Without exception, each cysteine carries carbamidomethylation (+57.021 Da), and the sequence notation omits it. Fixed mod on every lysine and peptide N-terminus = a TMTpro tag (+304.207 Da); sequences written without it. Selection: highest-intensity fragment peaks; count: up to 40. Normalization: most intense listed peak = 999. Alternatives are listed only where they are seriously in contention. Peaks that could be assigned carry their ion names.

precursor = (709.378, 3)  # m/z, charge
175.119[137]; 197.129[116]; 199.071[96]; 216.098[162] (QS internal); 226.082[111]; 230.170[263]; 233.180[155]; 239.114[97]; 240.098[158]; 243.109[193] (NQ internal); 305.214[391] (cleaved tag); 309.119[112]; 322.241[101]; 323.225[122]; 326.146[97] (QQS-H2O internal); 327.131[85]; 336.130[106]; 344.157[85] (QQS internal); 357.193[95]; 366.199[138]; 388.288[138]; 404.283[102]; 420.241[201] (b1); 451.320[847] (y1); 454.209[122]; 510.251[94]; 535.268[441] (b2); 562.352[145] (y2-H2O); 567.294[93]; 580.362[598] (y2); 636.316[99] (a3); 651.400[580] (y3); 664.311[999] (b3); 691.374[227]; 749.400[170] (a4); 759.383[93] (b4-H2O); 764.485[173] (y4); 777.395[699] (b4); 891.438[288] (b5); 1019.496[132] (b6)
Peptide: DDEINQQSQLAEK [0.99]
Modifications: only the fixed ones
Chemical formula: C77[13C]14H150N20[15N]4O33
Theoretical neutral mass: 2125.1148 Da
Bond coverage: 10 of 12
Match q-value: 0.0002
Species: Rattus norvegicus
Stretches of unproven order: Q7-Q9

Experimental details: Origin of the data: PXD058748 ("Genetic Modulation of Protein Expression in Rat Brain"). organism=Rattus norvegicus. Conditions of this sample: material: whole brain. Proteins were subjected to digestion with trypsin. Instrument used: Orbitrap Fusion. Fragmentation used: HCD.